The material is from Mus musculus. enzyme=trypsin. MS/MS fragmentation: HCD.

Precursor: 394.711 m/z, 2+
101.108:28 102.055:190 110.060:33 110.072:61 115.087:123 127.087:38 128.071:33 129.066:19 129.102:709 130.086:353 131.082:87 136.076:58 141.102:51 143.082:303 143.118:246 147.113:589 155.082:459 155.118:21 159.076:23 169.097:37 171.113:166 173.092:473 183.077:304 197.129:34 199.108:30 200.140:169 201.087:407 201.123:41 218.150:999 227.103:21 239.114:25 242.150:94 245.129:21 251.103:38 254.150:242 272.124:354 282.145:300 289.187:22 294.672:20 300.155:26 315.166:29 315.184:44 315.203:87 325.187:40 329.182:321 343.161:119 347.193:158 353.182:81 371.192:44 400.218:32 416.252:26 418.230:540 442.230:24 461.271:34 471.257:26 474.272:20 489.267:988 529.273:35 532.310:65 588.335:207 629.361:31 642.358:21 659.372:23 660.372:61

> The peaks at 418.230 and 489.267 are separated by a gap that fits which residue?
They sit 71.037 apart, and that matches alanine (A) (residue mass 71.037).

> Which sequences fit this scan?
EAVAAEAK (near certain, 99%)

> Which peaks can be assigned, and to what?
101.11: Imm-K; 102.06: a1; 115.09: int(AA-CO); 129.10: y1-H2O; 130.09: y1-NH3; 143.08: int(AA); 143.12: int(AV-CO); 147.11: y1; 171.11: int(AV); 173.09: a2; 183.08: b2-H2O; 200.14: y2-H2O; 201.09: b2; 201.12: y2-NH3; 218.15: y2; 242.15: int(AVA); 272.12: int(AAE); 282.15: b3-H2O; 294.67: y6²⁺; 300.16: b3; 329.18: y3-H2O; 343.16: int(AAEA); 347.19: y3; 353.18: b4-H2O; 371.19: b4; 400.22: y4-H2O; 418.23: y4; 442.23: b5; 471.26: y5-H2O; 489.27: y5; 588.34: y6; 659.37: y7

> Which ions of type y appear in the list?
y1, y2, y3, y4, y5, y6 and y7.

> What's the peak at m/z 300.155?
That peak, m/z 300.155, is b3: the first 3 residues (EAV), charge 1+.